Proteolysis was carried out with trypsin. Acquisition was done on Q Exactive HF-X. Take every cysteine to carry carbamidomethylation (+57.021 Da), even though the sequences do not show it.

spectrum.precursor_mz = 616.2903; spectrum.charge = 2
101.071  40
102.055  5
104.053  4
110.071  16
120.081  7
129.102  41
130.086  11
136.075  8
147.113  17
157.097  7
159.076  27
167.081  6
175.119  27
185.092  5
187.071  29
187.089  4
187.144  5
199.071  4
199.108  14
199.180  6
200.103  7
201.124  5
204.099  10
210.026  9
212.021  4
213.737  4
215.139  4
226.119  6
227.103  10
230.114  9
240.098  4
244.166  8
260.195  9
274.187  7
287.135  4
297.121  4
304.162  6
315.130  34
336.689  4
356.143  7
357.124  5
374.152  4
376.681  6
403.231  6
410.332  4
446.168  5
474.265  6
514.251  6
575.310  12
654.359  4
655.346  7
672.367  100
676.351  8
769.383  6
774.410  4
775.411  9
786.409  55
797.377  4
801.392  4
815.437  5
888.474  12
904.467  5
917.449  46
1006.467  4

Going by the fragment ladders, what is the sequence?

Since the precursor at m/z 616.2903 has charge 2+, its neutral mass is 1230.566 Da.

From the C-terminus, the y series, with water plus one proton (19.018) as its origin:
y1 175.119: +156.101 = R
y2 304.162: +129.043 = E
y3 403.231: +99.069 = V
y4 474.265: +71.034 = A
y5 575.310: +101.045 = T
y6 672.367: +97.057 = P
y7 786.409: +114.042 = N
y8 917.449: +131.040 = M
MH+ - last y ion: 314.12 = a gap that may be Q + W (this step gives no order)

Here is the b series, read from the N-terminus and starting from a proton (1.007):
b(n) 187.071: +186.064 = a gap that may be W, or A + D, or E + G (this step gives no order)
b(n) 315.130: +128.059 = Q
b(n) 446.168: +131.038 = M

The steps fix {186.064}QMNPTAVER, where a mass stands for residues that they leave open.

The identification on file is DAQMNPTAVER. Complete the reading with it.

DA accounts for the 186.064 gap (calc. 186.064).
The whole peptide comes to 1230.566 Da, against 1230.566 measured.

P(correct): 99%
Fragment annotation:
101.071,imm. Q
102.055,imm. E
104.053,imm. M
159.076,a2+
175.119,y1+
187.071,b2+
199.108,int. PT
200.103,int. AQ
287.135,a3+
297.121,b3-H2O+
304.162,y2+
315.130,b3+
336.689,y6++
374.152,int. QMN
403.231,y3+
446.168,b4+
474.265,y4+
514.251,y9-H2O++
575.310,y5+
654.359,y6-H2O+
655.346,y6-NH3+
672.367,y6+
769.383,y7-NH3+
786.409,y7+
917.449,y8+